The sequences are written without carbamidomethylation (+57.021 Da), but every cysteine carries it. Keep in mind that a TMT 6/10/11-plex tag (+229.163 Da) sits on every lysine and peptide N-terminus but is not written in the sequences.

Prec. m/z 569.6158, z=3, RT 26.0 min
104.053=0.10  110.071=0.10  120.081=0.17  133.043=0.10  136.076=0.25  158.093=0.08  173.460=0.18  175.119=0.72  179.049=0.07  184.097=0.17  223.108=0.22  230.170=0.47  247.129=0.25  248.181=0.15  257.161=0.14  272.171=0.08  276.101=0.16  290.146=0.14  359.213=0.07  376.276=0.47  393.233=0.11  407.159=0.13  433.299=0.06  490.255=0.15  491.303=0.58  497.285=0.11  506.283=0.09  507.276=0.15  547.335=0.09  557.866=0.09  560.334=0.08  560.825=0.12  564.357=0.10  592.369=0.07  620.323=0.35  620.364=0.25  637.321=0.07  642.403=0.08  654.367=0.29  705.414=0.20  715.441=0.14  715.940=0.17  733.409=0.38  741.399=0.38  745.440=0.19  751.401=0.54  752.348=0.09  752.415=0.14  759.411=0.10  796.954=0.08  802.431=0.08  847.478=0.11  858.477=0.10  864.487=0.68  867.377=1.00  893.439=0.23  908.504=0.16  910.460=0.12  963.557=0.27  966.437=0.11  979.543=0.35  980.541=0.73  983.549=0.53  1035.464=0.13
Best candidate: EMFDDVSYDK
Probability: 0.99
Molecular formula: C70[13C]8H117N13[15N]2O25S
Matched intensity: 31%
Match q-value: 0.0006
Protein match: Endoplasmic reticulum aminopeptidase 1 (ERAP1, Q9NZ08)
Residues: 431-440
Protein's organism: Homo sapiens
Neutral mass: 1705.826 Da
Stretches of unproven order: none
Fragment ions: b5 867.377; y2 491.303; cleaved tag 230.170; y1 376.276; y4 741.399; y3 654.367; immonium Y 136.076; immonium F 120.081; b2 490.255; b7-18 1035.464; b6 966.437; immonium M 104.053; b4 752.348; b3 637.321; b1 359.213

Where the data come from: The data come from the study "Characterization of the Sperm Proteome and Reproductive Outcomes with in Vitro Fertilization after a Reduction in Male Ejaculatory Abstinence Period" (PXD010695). Organism: Homo sapiens. Sample conditions: material: sperm from semen; clinical group: normal. Proteins were subjected to digestion with trypsin. Spectra from Orbitrap Fusion, fragmentation method HCD.